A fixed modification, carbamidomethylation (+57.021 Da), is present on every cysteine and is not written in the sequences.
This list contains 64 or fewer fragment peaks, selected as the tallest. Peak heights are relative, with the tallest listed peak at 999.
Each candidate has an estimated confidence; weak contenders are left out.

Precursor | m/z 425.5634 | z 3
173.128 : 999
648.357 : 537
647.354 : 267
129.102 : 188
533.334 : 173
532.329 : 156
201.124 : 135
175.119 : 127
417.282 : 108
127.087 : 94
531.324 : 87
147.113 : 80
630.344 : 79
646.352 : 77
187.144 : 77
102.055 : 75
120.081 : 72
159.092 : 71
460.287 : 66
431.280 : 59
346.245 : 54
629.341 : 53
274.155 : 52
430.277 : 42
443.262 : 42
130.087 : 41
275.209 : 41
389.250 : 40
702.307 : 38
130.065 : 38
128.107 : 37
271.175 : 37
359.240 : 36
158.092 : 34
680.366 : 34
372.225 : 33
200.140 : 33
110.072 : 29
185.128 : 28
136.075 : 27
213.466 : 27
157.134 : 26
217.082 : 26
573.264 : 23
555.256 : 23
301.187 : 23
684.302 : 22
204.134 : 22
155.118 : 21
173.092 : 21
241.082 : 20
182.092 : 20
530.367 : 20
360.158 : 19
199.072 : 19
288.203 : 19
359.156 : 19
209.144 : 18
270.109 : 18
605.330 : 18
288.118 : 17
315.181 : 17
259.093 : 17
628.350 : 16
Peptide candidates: not identified

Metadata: The sample was sourced from Dreissena polymorpha. Protease used: trypsin. The mass spectrometer used for acquisition was Q Exactive HF.